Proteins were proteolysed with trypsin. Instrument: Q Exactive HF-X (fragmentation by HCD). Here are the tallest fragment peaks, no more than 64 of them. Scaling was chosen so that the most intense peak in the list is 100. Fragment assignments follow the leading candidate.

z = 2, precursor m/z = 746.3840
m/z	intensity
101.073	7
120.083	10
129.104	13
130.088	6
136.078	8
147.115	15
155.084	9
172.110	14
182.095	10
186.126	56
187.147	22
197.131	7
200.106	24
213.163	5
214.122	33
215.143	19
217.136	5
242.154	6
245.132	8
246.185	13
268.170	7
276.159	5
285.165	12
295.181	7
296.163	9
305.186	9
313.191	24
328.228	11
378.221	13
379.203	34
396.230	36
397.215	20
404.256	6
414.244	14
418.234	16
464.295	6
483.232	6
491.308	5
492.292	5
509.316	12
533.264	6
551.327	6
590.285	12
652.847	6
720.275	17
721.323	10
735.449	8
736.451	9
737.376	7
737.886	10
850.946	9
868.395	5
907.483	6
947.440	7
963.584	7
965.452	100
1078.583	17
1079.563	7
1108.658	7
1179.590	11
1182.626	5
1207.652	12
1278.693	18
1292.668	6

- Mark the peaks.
  147.115 -> y1 | 246.185 -> y2 | 418.234 -> y4 | 533.264 -> y5 | 590.285 -> y6 | 721.323 -> y7 | 868.395 -> y8 | 965.452 -> y9 | 483.232 -> y9²⁺ | 1179.590 -> y11 | 1292.668 -> y12 | 200.106 -> b2 | 313.191 -> b3 | 414.244 -> b4 | 129.104 -> y1-H2O | 130.088 -> y1-NH3 | 947.440 -> y9-H2O | 182.095 -> b2-H2O | 295.181 -> b3-H2O | 296.163 -> b3-NH3 | 396.230 -> b4-H2O | 397.215 -> b4-NH3 | 509.316 -> b5-H2O | 101.073 -> a1 | 172.110 -> a2 | 737.376 -> prec-H2O²⁺ | 187.147 -> LT-CO internal | 197.131 -> LT-H2O internal | 215.143 -> LT internal | 217.136 -> PF-CO internal | 245.132 -> PF internal | 328.228 -> LTI internal | 120.083 -> imm. F

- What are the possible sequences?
  QALTIPFMGN[Deamidated]GDVK
Reliability: fairly confident

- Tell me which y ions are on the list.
  y1, y2, y4, y5, y6, y7, y8, y9, y11 and y12.

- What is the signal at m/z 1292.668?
  At m/z 1292.668: y12, corresponding to the last 12 residues (LTIPFMGNGDVK), charge 1+.